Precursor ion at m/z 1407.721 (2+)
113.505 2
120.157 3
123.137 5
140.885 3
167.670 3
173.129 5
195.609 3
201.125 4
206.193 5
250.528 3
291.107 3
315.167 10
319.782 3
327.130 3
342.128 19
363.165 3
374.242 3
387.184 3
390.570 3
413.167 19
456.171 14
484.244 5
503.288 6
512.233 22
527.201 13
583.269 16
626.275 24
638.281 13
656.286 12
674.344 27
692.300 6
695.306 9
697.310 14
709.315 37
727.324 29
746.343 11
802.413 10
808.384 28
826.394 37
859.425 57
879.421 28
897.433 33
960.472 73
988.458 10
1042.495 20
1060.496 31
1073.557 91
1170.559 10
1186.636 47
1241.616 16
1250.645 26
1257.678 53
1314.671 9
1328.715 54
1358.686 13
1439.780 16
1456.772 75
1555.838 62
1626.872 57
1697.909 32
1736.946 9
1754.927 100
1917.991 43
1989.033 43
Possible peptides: {"SINPDEAVAYGAAVQAAILTGQGNEQVK": 0.99}
Mods: none | Molecular formula: C121H196N34O43 | Matched intensity: 88% | Bonds covered: 21 of 27 | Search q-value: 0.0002 | Precursor neutral mass: 2813.427 Da | Order not fixed by the main ion series: S1-I2, P4-E6, G23-N24, Q26-K28
Annotated peaks: y18 1754.927; y10 1073.557; y14 1456.772; y9 960.472; y15 1555.838; y16 1626.872; y8 859.425; y13 1328.715; y12 1257.678; y11 1186.636; y19 1917.991; y20 1989.033; b7-H2O 709.315; b8 826.394; b9 897.433; y17 1697.909; b10 1060.496; b7 727.324; b9-H2O 879.421; b8-H2O 808.384; y6 674.344; y25++ 1250.645; internal PDEAV 512.233; b10-H2O 1042.495; internal PDEA 413.167; internal PDE 342.128; y25-H2O++ 1241.616; internal PDEAVA 583.269; internal NPDE 456.171; b6-H2O 638.281; b6 656.286; y7 802.413; b12-H2O 1170.559; b3 315.167; y18-H2O 1736.946; y4 503.288; a2 173.129; b2 201.125; y3 374.242; internal NPD 327.130; internal AYGA 363.165

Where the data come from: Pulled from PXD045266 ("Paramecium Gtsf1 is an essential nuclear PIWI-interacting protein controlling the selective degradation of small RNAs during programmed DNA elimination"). The sample material stems from Paramecium triaurelia. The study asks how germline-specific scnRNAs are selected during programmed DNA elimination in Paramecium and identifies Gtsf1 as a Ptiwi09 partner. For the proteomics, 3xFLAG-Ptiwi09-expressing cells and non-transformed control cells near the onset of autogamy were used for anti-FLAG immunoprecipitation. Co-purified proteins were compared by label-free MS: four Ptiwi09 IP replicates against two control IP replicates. Recorded for this sample: strain: 51; material: whole cells; time: about 1.5 h before onset of autogamy; extract: anti-FLAG immunoprecipitation. The proteins were cleaved with trypsin. Spectra from LTQ Orbitrap Elite.